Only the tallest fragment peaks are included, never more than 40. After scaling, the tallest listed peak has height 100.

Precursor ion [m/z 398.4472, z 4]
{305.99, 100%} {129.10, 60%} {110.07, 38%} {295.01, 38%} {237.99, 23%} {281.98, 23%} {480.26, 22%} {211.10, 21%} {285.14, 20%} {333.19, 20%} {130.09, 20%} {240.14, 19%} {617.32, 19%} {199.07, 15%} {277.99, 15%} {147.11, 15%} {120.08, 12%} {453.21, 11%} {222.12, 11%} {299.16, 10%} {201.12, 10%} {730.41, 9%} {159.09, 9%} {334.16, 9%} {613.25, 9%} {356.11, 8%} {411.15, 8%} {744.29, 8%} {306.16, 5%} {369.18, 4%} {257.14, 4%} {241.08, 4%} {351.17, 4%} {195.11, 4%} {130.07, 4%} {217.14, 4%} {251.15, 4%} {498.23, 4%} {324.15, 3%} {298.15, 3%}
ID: VEKEEDMIHFWK (near certain)
Modifications: none
Molecular formula: C73H107N17O21S
Mass error: +3.1 ppm
Intensity explained: 38%
Protein match: NMDA receptor synaptonuclear signaling and neuronal migration factor (NSMF, Q6X4W1)
Neutral mass: 1589.760 Da
Order not fixed by the main ion series: V1-E4, E5-M7
Peak annotations: y1-H2O (129.10), H immonium (110.07), y3 (480.26), y2 (333.19), y1-NH3 (130.09), y4 (617.32), y1 (147.11), F immonium (120.08), a2 (201.12), y5 (730.41), W immonium (159.09), y8^3+ (369.18)

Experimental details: The analysed material came from Homo sapiens. The protein sample was treated with trypsin for digestion. Fragmentation by HCD.